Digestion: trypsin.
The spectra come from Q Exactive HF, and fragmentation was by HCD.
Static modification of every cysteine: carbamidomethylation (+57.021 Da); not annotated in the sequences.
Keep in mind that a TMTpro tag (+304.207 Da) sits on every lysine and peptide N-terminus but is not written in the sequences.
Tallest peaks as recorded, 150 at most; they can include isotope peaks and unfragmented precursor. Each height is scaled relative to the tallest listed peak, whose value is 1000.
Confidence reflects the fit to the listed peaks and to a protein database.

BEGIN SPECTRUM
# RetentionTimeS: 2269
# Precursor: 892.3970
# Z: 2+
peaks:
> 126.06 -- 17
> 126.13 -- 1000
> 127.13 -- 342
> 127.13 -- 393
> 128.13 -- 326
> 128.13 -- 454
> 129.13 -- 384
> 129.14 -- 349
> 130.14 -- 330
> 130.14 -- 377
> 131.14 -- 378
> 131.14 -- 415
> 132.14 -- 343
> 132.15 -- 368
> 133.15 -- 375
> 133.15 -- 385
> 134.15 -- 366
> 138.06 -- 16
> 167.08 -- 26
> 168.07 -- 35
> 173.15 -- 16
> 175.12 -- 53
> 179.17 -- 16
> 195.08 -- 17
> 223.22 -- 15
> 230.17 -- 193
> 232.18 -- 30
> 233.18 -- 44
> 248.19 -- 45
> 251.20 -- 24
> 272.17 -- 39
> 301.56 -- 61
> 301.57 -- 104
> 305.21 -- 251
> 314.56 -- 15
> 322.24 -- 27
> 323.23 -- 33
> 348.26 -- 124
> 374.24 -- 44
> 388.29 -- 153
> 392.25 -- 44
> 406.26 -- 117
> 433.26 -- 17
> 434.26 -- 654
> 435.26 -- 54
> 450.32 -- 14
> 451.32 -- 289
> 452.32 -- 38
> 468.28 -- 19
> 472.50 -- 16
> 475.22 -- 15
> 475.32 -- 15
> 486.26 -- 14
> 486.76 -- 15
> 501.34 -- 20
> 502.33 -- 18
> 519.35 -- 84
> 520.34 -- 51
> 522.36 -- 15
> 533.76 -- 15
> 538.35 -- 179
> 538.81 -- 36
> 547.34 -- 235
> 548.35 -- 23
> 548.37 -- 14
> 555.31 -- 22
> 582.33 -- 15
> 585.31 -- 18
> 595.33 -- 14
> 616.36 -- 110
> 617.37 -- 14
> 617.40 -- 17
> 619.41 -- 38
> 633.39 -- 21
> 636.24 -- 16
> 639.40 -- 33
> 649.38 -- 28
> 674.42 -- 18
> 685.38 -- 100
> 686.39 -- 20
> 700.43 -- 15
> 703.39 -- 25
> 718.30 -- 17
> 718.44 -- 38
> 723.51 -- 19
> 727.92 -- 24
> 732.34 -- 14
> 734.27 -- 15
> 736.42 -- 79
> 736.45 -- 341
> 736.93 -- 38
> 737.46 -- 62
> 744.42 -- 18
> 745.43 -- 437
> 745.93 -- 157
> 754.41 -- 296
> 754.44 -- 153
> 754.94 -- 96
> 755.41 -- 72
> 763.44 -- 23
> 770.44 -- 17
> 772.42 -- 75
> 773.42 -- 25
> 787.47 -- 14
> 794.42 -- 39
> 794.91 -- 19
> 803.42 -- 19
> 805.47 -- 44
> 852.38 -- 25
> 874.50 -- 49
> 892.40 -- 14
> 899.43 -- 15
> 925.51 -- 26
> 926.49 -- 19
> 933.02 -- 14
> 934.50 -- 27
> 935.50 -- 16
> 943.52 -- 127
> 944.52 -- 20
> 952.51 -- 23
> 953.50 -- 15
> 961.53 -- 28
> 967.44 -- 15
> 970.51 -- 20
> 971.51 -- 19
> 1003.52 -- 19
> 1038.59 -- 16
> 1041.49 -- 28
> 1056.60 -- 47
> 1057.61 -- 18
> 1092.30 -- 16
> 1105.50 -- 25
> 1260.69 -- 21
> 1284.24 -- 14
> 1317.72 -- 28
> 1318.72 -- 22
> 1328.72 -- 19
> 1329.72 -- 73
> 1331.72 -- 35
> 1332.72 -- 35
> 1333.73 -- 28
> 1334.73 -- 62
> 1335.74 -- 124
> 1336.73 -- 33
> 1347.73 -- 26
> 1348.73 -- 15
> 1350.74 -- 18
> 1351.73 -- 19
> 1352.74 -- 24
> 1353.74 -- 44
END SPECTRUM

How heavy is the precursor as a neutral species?
Evaluating 2 × (m/z − 1.00728) gives 1782.779 Da.

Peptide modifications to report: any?
Yes, namely phosphorylation on S3, phosphorylation on S4 and phosphorylation on S5.

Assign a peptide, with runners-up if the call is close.
EIS(+79.97)S(+79.97)S(+79.97)PTSK - 99%

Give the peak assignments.
- y1, 451.32
- y2, 538.35
- y3, 639.40
- y4, 736.45
- b1, 434.26
- b2, 547.34
- y2-18, 520.34
- y4-18, 718.44
- y5-98, 805.47
- b3-98, 616.36
- a1, 406.26
- a2, 519.35
- parent^2, 892.40
- cleaved tag, 305.21
- reporter, 126.13
- reporter, 127.13
- reporter, 127.13
- reporter, 128.13
- reporter, 128.13
- reporter, 129.13
- reporter, 129.14
- reporter, 130.14
- reporter, 130.14
- reporter, 131.14
- reporter, 131.14
- reporter, 132.14
- reporter, 132.15
- reporter, 133.15
- reporter, 133.15
- reporter, 134.15
- b1 M+1, 435.26
- y1 M+1, 452.32
- b2 M+1, 548.35
- b3-98 M+1, 617.37
- y4 M+1, 737.46

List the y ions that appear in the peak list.
y1, y2, y3 and y4.